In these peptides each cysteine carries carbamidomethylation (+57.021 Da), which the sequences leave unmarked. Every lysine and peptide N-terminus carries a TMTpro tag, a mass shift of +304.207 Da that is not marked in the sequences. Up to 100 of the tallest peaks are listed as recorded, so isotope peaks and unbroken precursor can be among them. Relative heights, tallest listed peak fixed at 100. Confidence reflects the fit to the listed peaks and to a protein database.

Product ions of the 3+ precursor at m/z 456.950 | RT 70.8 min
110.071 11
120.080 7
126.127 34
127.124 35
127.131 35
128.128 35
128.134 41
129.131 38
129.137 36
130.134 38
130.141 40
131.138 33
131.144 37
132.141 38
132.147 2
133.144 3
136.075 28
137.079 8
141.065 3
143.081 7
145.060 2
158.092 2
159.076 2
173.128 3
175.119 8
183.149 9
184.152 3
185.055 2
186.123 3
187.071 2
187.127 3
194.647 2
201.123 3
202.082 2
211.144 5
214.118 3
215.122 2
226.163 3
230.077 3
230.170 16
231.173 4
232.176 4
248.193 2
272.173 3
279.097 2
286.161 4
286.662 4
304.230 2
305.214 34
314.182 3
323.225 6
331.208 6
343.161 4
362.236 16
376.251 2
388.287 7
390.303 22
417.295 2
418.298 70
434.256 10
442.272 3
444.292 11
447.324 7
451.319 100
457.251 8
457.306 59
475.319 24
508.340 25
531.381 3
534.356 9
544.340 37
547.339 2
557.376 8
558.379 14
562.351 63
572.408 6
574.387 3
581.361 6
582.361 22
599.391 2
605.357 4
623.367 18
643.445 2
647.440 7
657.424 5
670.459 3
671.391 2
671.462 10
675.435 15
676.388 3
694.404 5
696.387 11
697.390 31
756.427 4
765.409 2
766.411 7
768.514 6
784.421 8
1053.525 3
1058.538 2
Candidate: GLSLADGK
Confidence in the match: near certain
Modified residues: only the fixed ones
Chemical formula: C48[13C]14H107N11[15N]4O18
Cleavages seen: 7 of 7
Species: Mus musculus
Neutral mass: 1367.828 Da
Order not fixed by the main ion series: none
Fragment ions: reporter 126.13, reporter 127.12, reporter 127.13, reporter 128.13, reporter 128.13, reporter 129.13, reporter 129.14, reporter 130.13, reporter 130.14, reporter 131.14, reporter 131.14, reporter 132.14, reporter 132.15, reporter 133.14, y1++ 226.16, tag ion 305.21, b1 362.24, a2 447.32, y1 451.32, b2 475.32, y2 508.34, a3 534.36, b3-H2O 544.34, b3 562.35, y3-H2O 605.36, y3 623.37, a4 647.44, b4-H2O 657.42, b4 675.44, y4-H2O 676.39, y4 694.40

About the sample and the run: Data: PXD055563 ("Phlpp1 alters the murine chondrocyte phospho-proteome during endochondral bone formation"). The sample is from Mus musculus. The sample: material: chondrocytes; extract: total protein (unenriched); fraction: 11. Proteins were proteolysed with trypsin. The instrument used was Orbitrap Fusion Lumos.